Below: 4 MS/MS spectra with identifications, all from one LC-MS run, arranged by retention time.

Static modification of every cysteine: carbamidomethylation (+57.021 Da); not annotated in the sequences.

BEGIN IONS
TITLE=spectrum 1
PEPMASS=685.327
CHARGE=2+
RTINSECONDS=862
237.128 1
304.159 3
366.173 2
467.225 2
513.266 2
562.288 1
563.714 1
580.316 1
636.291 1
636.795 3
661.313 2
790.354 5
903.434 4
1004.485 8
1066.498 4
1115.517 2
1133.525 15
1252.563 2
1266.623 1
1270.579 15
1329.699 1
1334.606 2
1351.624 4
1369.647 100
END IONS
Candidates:
- VHETLEEIDER: 0.99
Precursor neutral mass: 1368.639 Da
Residues whose order the peaks leave open: E7-D9, E10-R11
Identified fragments:
304.159	y2
661.313	y5
790.354	y6
903.434	y7
1004.485	y8
1133.525	y9
1270.579	y10
366.173	b3
467.225	b4
1066.498	b9
1115.517	y9-H2O
1252.563	y10-H2O
562.288	b5-H2O
1369.647	parent

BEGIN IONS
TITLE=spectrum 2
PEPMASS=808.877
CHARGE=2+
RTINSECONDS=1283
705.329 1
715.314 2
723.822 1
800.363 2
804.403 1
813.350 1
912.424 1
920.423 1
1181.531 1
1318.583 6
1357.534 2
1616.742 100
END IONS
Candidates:
- GLQHDFDVSEDNIK: 0.90
Precursor neutral mass: 1615.739 Da
Residues whose order the peaks leave open: G1-L2, D5-D7, S9-N12, I13-K14
Identified fragments:
705.329	y6
804.403	y7
1181.531	y10
1318.583	y11
723.822	y12 2+
813.350	b7
912.424	b8
1357.534	b12
715.314	y12-NH3 2+
800.363	parent-NH3 2+
1616.742	parent

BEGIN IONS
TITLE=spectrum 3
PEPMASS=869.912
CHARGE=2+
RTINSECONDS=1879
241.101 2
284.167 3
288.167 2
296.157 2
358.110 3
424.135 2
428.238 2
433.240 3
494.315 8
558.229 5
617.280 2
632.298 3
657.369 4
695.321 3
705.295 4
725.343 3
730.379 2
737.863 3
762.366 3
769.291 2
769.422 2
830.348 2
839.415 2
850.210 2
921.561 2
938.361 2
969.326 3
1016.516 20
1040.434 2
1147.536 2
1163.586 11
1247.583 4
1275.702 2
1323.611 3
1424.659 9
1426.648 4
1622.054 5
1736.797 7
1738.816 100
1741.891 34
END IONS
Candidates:
- GASVTCFPFDYPIHK: 0.99
Precursor neutral mass: 1737.809 Da
Residues whose order the peaks leave open: G1-S3, P8-D10, Y11-I13, H14-K15
Identified fragments:
284.167	y2
657.369	y5
1016.516	y8
1163.586	y9
1323.611	y10
1424.659	y11
762.366	y12 2+
558.229	b6-H2O
705.295	b7-H2O
1738.816	parent

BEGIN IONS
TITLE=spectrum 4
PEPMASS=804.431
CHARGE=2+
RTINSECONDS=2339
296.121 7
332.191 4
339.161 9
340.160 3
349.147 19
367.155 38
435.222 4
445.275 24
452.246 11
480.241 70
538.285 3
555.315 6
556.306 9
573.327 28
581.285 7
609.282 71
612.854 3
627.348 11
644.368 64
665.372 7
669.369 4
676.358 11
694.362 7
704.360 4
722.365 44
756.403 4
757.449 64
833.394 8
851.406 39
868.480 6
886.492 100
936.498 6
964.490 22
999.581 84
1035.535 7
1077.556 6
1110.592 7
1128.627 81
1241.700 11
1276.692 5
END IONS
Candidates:
- (-17.03)-QPSALELEIAQIQGK: 0.99
Precursor neutral mass: 1606.847 Da
Residues whose order the peaks leave open: Q1-S3, Q13-K15
Identified fragments:
332.191	y3
445.275	y4
573.327	y5
644.368	y6
757.449	y7
886.492	y8
999.581	y9
1128.627	y10
1241.700	y11
296.121	b3
367.155	b4
480.241	b5
609.282	b6
722.365	b7
851.406	b8
964.490	b9
1035.535	b10
556.306	y5-NH3
627.348	y6-NH3
868.480	y8-H2O
349.147	b4-H2O
704.360	b7-H2O
833.394	b8-H2O
339.161	a4
452.246	a5
581.285	a6
936.498	a9

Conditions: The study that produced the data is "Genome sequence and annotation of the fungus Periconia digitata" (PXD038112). The sample was prepared from Periconia digitata. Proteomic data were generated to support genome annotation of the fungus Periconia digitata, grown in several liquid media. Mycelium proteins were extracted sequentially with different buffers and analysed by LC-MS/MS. Sample details: strain: Y3 (CNCM I-4278); material: mycelium. The digestion used trypsin. What were the spectra measured on? timsTOF Pro.